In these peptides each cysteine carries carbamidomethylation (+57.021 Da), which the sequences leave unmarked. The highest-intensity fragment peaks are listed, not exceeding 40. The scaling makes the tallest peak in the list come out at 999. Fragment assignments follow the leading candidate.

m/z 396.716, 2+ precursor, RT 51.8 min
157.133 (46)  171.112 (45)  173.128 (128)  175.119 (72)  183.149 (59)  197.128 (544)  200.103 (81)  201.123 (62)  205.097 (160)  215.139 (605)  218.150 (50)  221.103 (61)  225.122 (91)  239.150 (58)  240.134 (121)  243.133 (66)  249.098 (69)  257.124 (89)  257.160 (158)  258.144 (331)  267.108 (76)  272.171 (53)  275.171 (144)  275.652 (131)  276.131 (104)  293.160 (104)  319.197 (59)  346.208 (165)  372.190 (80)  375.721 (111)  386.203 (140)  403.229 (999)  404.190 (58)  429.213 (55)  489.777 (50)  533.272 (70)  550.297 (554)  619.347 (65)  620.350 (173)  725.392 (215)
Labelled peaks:
275.171,y2
346.208,y3
403.229,y4
550.297,y5
275.652,y5(2+)
243.133,b2
257.160,y2-18
258.144,y2-17
386.203,y4-17
533.272,y5-17
225.122,b2-18
372.190,b3-18
429.213,b4-18
215.139,a2
200.103,internal-AQ
205.097,internal-FG
257.124,internal-GAQ
276.131,internal-FGA
404.190,internal-FGAQ
Rank 1: ELFGAQK, very strong, 98%
Modified residues: none | Monoisotopic mass: 791.4178 Da | Bond coverage: 4 of 6 | Source protein: Murein endopeptidase (mepA, Q5LWS6) | Location: 30-36 | Order not shown by the fragments: E1-L2, Q6-K7

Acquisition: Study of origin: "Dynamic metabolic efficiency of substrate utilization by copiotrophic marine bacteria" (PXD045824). The study covers Alteromonas macleodii and Ruegeria pomeroyi DSS-3. The enzyme used for digestion was trypsin. Spectrometer: Orbitrap Fusion.